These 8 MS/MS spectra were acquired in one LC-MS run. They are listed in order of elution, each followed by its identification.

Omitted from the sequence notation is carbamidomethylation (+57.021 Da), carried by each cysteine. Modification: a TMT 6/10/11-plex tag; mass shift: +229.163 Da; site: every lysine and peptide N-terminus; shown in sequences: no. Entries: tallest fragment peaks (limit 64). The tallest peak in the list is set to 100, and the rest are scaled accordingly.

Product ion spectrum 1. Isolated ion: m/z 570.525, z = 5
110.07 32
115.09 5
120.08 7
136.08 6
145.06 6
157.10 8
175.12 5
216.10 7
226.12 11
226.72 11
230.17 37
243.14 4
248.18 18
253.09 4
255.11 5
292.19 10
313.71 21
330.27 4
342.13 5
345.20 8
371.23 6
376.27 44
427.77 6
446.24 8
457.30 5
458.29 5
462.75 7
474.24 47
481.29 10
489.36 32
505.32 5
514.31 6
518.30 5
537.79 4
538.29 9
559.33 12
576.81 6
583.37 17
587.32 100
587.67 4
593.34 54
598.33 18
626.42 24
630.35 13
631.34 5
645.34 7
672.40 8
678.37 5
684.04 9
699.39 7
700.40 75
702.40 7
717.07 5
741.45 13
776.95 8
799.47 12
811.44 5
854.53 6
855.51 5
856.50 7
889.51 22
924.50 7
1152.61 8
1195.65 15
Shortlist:
#1 DELIVGSQPQKPEDIDHLK: very high, 99%
Peak identities:
110.07 32 imm H
115.09 5 ?
120.08 7 ?
136.08 6 ?
145.06 6 internal GS
157.10 8 internal VG
175.12 5 ?
216.10 7 internal SQ
226.12 11 internal QP
226.72 11 ?
230.17 37 tag ion
243.14 4 ?
248.18 18 ?
253.09 4 internal DH
255.11 5 ?
292.19 10 ?
313.71 21 y3²⁺
330.27 4 ?
342.13 5 internal PED
345.20 8 b1
371.23 6 y4²⁺
376.27 44 y1
427.77 6 y5²⁺
446.24 8 a2
457.30 5 ?
458.29 5 ?
462.75 7 ?
474.24 47 b2
481.29 10 ?
489.36 32 y2
505.32 5 ?
514.31 6 ?
518.30 5 y9³⁺
537.79 4 ?
538.29 9 ?
559.33 12 a3
576.81 6 ?
583.37 17 internal PQK
587.32 100 b3
587.67 4 ?
593.34 54 y11³⁺
598.33 18 y8²⁺
626.42 24 y3
630.35 13 ?
631.34 5 ?
645.34 7 ?
672.40 8 a4
678.37 5 ?
684.04 9 y14³⁺
699.39 7 internal KPED
700.40 75 b4
702.40 7 ?
717.07 5 y15³⁺
741.45 13 y4
776.95 8 y9²⁺
799.47 12 b5
811.44 5 ?
854.53 6 y5
855.51 5 ?
856.50 7 b6
889.51 22 y11²⁺
924.50 7 internal PQKPED
1152.61 8 ?
1195.65 15 y8

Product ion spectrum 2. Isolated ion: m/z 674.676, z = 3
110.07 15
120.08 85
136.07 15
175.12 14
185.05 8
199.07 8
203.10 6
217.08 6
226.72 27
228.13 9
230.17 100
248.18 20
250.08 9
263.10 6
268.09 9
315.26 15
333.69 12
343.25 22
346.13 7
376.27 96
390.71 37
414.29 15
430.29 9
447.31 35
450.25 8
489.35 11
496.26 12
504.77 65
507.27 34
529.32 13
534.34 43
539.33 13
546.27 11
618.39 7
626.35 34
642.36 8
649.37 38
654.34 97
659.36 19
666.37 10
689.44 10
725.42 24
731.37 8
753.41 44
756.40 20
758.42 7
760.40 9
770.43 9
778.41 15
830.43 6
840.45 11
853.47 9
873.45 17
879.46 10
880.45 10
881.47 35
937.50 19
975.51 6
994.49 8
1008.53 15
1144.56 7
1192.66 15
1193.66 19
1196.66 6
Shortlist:
#1 GYGFVQFDTEDSAK: very high, 99%
Peak identities:
110.07 15 ?
120.08 85 imm F
136.07 15 imm Y
175.12 14 ?
185.05 8 ?
199.07 8 internal DT-H2O
203.10 6 ?
217.08 6 internal DT
226.72 27 ?
228.13 9 internal VQ
230.17 100 tag ion
248.18 20 ?
250.08 9 ?
263.10 6 internal FD
268.09 9 ?
315.26 15 ?
333.69 12 ?
343.25 22 ?
346.13 7 ?
376.27 96 y1
390.71 37 ?
414.29 15 ?
430.29 9 y2-NH3
447.31 35 y2
450.25 8 b2
489.35 11 ?
496.26 12 ?
504.77 65 ?
507.27 34 b3
529.32 13 ?
534.34 43 y3
539.33 13 ?
546.27 11 ?
618.39 7 ?
626.35 34 a4
642.36 8 ?
649.37 38 y4
654.34 97 b4
659.36 19 ?
666.37 10 ?
689.44 10 ?
725.42 24 a5
731.37 8 ?
753.41 44 b5
756.40 20 ?
758.42 7 ?
760.40 9 y5-H2O
770.43 9 ?
778.41 15 y5
830.43 6 ?
840.45 11 ?
853.47 9 a6
873.45 17 ?
879.46 10 y6
880.45 10 y6 iso1
881.47 35 b6
937.50 19 ?
975.51 6 ?
994.49 8 y7
1008.53 15 ?
1144.56 7 ?
1192.66 15 ?
1193.66 19 ?
1196.66 6 ?

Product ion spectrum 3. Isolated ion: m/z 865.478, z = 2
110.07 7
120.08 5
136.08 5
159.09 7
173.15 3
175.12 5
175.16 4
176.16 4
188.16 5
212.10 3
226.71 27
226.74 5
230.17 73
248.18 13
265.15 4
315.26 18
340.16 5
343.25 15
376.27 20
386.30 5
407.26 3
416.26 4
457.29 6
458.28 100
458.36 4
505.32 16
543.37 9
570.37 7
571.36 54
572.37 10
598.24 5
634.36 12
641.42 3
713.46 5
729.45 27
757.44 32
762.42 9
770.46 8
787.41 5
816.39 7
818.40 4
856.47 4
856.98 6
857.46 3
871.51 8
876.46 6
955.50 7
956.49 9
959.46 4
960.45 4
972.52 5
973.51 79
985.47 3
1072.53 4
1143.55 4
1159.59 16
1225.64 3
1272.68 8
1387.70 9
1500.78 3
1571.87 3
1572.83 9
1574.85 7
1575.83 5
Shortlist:
#1 IDLWPNQEEK: very high, 99%
Peak identities:
110.07 7 ?
120.08 5 ?
136.08 5 ?
159.09 7 imm W
173.15 3 ?
175.12 5 ?
175.16 4 ?
176.16 4 ?
188.16 5 ?
212.10 3 internal PN
226.71 27 ?
226.74 5 ?
230.17 73 tag ion
248.18 13 ?
265.15 4 ?
315.26 18 a1
340.16 5 internal PNQ
343.25 15 b1
376.27 20 y1
386.30 5 ?
407.26 3 ?
416.26 4 ?
457.29 6 ?
458.28 100 b2
458.36 4 ?
505.32 16 y2
543.37 9 a3
570.37 7 ?
571.36 54 b3
572.37 10 b3 iso1
598.24 5 internal PNQEE
634.36 12 y3
641.42 3 ?
713.46 5 ?
729.45 27 a4
757.44 32 b4
762.42 9 y4
770.46 8 ?
787.41 5 ?
816.39 7 ?
818.40 4 ?
856.47 4 precursor-H2O²⁺
856.98 6 precursor-H2O²⁺ iso1
857.46 3 ?
871.51 8 ?
876.46 6 y5
955.50 7 y6-H2O
956.49 9 y6-NH3
959.46 4 ?
960.45 4 ?
972.52 5 ?
973.51 79 y6
985.47 3 ?
1072.53 4 ?
1143.55 4 ?
1159.59 16 y7
1225.64 3 b8
1272.68 8 y8
1387.70 9 y9
1500.78 3 ?
1571.87 3 ?
1572.83 9 ?
1574.85 7 ?
1575.83 5 ?

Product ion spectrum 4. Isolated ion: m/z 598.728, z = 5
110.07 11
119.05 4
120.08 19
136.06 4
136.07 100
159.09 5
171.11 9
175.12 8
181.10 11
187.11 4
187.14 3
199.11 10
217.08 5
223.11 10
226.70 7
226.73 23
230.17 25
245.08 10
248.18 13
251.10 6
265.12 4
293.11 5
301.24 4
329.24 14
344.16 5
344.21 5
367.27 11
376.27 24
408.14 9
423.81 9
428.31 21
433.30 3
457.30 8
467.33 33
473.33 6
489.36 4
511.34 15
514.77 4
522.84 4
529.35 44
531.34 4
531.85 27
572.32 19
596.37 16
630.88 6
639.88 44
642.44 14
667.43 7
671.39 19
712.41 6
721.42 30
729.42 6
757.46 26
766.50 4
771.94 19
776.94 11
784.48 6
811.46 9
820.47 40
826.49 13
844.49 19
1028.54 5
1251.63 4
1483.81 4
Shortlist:
#1 VVTIDSYEDVPTYSEESLKK: very high, 99%
Peak identities:
110.07 11 ?
119.05 4 ?
120.08 19 ?
136.06 4 ?
136.07 100 imm Y
159.09 5 ?
171.11 9 internal PT-CO
175.12 8 ?
181.10 11 internal PT-H2O
187.11 4 ?
187.14 3 ?
199.11 10 internal PT
217.08 5 internal SE
223.11 10 internal SY-CO
226.70 7 ?
226.73 23 ?
230.17 25 tag ion
245.08 10 internal ED
248.18 13 ?
251.10 6 internal SY
265.12 4 internal TY
293.11 5 internal YE
301.24 4 a1
329.24 14 b1
344.16 5 ?
344.21 5 ?
367.27 11 y2²⁺
376.27 24 y1
408.14 9 internal YED
423.81 9 y3²⁺
428.31 21 b2
433.30 3 ?
457.30 8 ?
467.33 33 y4²⁺
473.33 6 ?
489.36 4 ?
511.34 15 b3-H2O
514.77 4 ?
522.84 4 y5-H2O²⁺
529.35 44 b3
531.34 4 ?
531.85 27 y5²⁺
572.32 19 ?
596.37 16 y6²⁺
630.88 6 y7-H2O²⁺
639.88 44 y7²⁺
642.44 14 b4
667.43 7 ?
671.39 19 ?
712.41 6 y8-H2O²⁺
721.42 30 y8²⁺
729.42 6 ?
757.46 26 b5
766.50 4 ?
771.94 19 y9²⁺
776.94 11 ?
784.48 6 ?
811.46 9 y10-H2O²⁺
820.47 40 y10²⁺
826.49 13 b6-H2O
844.49 19 b6
1028.54 5 ?
1251.63 4 b9
1483.81 4 ?

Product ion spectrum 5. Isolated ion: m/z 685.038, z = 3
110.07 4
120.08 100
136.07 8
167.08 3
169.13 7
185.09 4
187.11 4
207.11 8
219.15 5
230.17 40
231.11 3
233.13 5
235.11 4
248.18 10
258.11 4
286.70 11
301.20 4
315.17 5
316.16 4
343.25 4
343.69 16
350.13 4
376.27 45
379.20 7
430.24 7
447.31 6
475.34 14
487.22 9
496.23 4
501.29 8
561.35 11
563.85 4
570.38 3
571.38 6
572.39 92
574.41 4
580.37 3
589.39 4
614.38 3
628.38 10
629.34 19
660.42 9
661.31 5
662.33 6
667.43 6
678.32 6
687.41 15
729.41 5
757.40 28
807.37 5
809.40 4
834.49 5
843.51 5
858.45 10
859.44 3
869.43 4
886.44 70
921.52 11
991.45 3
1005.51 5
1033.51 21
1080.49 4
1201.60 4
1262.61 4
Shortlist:
#1 AEAQGAEFVSFDPVK: very high, 99%
Peak identities:
110.07 4 ?
120.08 100 imm F
136.07 8 ?
167.08 3 ?
169.13 7 ?
185.09 4 ?
187.11 4 internal VS
207.11 8 internal SF-CO
219.15 5 ?
230.17 40 tag ion
231.11 3 ?
233.13 5 ?
235.11 4 internal SF
248.18 10 ?
258.11 4 internal GAE
286.70 11 y3²⁺
301.20 4 b1
315.17 5 ?
316.16 4 ?
343.25 4 ?
343.69 16 ?
350.13 4 internal SFD
376.27 45 y1
379.20 7 ?
430.24 7 b2
447.31 6 ?
475.34 14 y2
487.22 9 ?
496.23 4 ?
501.29 8 b3
561.35 11 ?
563.85 4 ?
570.38 3 ?
571.38 6 ?
572.39 92 y3
574.41 4 ?
580.37 3 ?
589.39 4 ?
614.38 3 ?
628.38 10 ?
629.34 19 b4
660.42 9 ?
661.31 5 ?
662.33 6 ?
667.43 6 ?
678.32 6 ?
687.41 15 ?
729.41 5 a6
757.40 28 b6
807.37 5 ?
809.40 4 ?
834.49 5 y5
843.51 5 ?
858.45 10 a7
859.44 3 a7 iso1
869.43 4 ?
886.44 70 b7
921.52 11 y6
991.45 3 ?
1005.51 5 a8
1033.51 21 b8
1080.49 4 ?
1201.60 4 b10-H2O
1262.61 4 ?

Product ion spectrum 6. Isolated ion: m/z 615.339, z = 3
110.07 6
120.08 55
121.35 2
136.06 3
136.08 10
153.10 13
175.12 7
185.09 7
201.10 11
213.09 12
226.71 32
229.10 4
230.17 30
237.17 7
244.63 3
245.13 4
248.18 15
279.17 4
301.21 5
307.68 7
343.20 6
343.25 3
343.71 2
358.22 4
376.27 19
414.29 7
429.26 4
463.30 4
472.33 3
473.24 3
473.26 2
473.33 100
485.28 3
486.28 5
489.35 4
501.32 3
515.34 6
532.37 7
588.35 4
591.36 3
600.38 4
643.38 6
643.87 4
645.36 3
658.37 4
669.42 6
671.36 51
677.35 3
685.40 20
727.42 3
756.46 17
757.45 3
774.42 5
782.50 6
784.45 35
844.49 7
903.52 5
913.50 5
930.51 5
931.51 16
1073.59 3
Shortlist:
#1 GAAGAGGLFPMPDPK: very high, 99%
Peak identities:
110.07 6 ?
120.08 55 imm F
121.35 2 ?
136.06 3 ?
136.08 10 ?
153.10 13 ?
175.12 7 ?
185.09 7 internal PD-CO
201.10 11 internal PM-CO
213.09 12 internal PD
226.71 32 ?
229.10 4 internal PM
230.17 30 tag ion
237.17 7 y2²⁺
244.63 3 ?
245.13 4 internal FP
248.18 15 ?
279.17 4 ?
301.21 5 ?
307.68 7 ?
343.20 6 y4²⁺
343.25 3 ?
343.71 2 y4²⁺ iso1
358.22 4 b2
376.27 19 y1
414.29 7 ?
429.26 4 b3
463.30 4 ?
472.33 3 ?
473.24 3 ?
473.26 2 ?
473.33 100 y2
485.28 3 ?
486.28 5 b4
489.35 4 ?
501.32 3 ?
515.34 6 ?
532.37 7 ?
588.35 4 y3
591.36 3 ?
600.38 4 ?
643.38 6 ?
643.87 4 ?
645.36 3 ?
658.37 4 ?
669.42 6 ?
671.36 51 b7
677.35 3 ?
685.40 20 y4
727.42 3 ?
756.46 17 a8
757.45 3 a8 iso1
774.42 5 ?
782.50 6 ?
784.45 35 b8
844.49 7 ?
903.52 5 a9
913.50 5 y6
930.51 5 ?
931.51 16 b9
1073.59 3 ?

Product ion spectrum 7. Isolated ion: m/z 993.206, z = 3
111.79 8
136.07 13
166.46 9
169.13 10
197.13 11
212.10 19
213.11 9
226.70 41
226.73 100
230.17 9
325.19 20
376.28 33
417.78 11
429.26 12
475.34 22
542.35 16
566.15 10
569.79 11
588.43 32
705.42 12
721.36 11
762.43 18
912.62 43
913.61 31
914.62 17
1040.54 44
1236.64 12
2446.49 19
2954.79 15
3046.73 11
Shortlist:
#1 QALYGYDPVLTEEDLEPNIIVK: high, 90%
Peak identities:
111.79 8 ?
136.07 13 imm Y
166.46 9 ?
169.13 10 internal PV-CO
197.13 11 internal PV
212.10 19 internal PN
213.11 9 ?
226.70 41 ?
226.73 100 ?
230.17 9 tag ion
325.19 20 internal PNI
376.28 33 y1
417.78 11 ?
429.26 12 b2
475.34 22 y2
542.35 16 b3
566.15 10 ?
569.79 11 ?
588.43 32 y3
705.42 12 b4
721.36 11 ?
762.43 18 b5
912.62 43 y6
913.61 31 ?
914.62 17 ?
1040.54 44 b7
1236.64 12 b9
2446.49 19 ?
2954.79 15 ?
3046.73 11 ?

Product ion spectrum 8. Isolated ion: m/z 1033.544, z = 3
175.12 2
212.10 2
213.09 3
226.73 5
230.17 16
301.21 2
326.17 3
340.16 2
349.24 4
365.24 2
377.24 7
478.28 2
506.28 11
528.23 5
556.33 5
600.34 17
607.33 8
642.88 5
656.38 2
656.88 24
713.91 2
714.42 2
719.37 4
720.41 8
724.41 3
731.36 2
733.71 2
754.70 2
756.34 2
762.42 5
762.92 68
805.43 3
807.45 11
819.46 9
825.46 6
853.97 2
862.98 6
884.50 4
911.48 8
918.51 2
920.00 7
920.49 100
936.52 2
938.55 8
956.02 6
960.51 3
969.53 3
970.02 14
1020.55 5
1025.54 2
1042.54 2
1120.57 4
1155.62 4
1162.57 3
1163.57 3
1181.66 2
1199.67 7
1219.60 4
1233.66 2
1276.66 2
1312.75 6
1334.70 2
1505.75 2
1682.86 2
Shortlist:
#1 APASPATLPNQGFITQLSDQISTLNER: high, 90%
Peak identities:
175.12 2 y1
212.10 2 ?
213.09 3 ?
226.73 5 ?
230.17 16 tag ion
301.21 2 b1
326.17 3 ?
340.16 2 ?
349.24 4 ?
365.24 2 ?
377.24 7 ?
478.28 2 ?
506.28 11 ?
528.23 5 ?
556.33 5 b4
600.34 17 ?
607.33 8 ?
642.88 5 ?
656.38 2 ?
656.88 24 ?
713.91 2 ?
714.42 2 ?
719.37 4 y6
720.41 8 ?
724.41 3 b6
731.36 2 ?
733.71 2 ?
754.70 2 ?
756.34 2 ?
762.42 5 ?
762.92 68 ?
805.43 3 ?
807.45 11 b7-H2O
819.46 9 ?
825.46 6 b7
853.97 2 ?
862.98 6 ?
884.50 4 ?
911.48 8 ?
918.51 2 ?
920.00 7 ?
920.49 100 ?
936.52 2 ?
938.55 8 b8
956.02 6 ?
960.51 3 y8
969.53 3 ?
970.02 14 ?
1020.55 5 ?
1025.54 2 ?
1042.54 2 ?
1120.57 4 ?
1155.62 4 ?
1162.57 3 y10
1163.57 3 y10 iso1
1181.66 2 ?
1199.67 7 ?
1219.60 4 ?
1233.66 2 ?
1276.66 2 ?
1312.75 6 ?
1334.70 2 ?
1505.75 2 ?
1682.86 2 ?

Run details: The biological source of the sample is Arabidopsis thaliana. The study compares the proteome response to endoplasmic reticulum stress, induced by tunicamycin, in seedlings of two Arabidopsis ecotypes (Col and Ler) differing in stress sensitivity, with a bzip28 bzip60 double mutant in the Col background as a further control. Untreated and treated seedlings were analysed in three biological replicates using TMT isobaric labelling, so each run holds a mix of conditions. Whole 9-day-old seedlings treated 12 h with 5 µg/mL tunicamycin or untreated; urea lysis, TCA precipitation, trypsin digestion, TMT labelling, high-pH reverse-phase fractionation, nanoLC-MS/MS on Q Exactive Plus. Sample details: material: whole seedlings. Digested with trypsin. Dissociation method: HCD.